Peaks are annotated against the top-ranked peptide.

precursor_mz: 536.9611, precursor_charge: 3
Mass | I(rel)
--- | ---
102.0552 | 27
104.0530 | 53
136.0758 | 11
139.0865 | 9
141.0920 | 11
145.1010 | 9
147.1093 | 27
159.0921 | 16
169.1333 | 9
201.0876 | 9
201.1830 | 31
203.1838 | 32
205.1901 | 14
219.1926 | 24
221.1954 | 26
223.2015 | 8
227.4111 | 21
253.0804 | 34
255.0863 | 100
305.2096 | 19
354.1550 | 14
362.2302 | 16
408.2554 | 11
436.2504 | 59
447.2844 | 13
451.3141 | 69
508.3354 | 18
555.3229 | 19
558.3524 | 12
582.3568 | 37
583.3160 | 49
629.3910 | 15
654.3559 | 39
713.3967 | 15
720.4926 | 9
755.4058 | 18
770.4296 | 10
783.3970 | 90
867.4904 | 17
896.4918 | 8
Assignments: 451.3141 y1 | 582.3568 y2 | 713.3967 y3 | 436.2504 b1 | 583.3160 b2 | 654.3559 b3 | 783.3970 b4 | 408.2554 a1 | 555.3229 a2 | 755.4058 a4 | 201.0876 internal AE | 102.0552 imm. E | 104.0530 imm. M | 305.2096 intact tag
Possible identities: {"[iTRAQ8plex]-MFAEIMMK[iTRAQ8plex]": "confident, 99%"}
Mods: an iTRAQ 8-plex tag on the N-terminus and an iTRAQ 8-plex tag on K8
Monoisotopic mass: 1607.8699 Da
Backbone bonds with an ion: 7 of 7
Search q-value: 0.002
Protein: U4/U6 small nuclear ribonucleoprotein Prp31 (PRPF31, A0A452FGR3)
Position in protein: 59-66
Observed mass: 1607.861 Da
Order not shown by the fragments: none

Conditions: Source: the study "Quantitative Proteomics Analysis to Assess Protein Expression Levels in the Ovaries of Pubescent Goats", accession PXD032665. Species sampled: Capra hircus. The sample: strain: Anhui white goat; material: ovary; itraq mix: prepubertal and pubertal ovaries. The peptides result from digestion with trypsin. Instrument of acquisition: Q Exactive HF.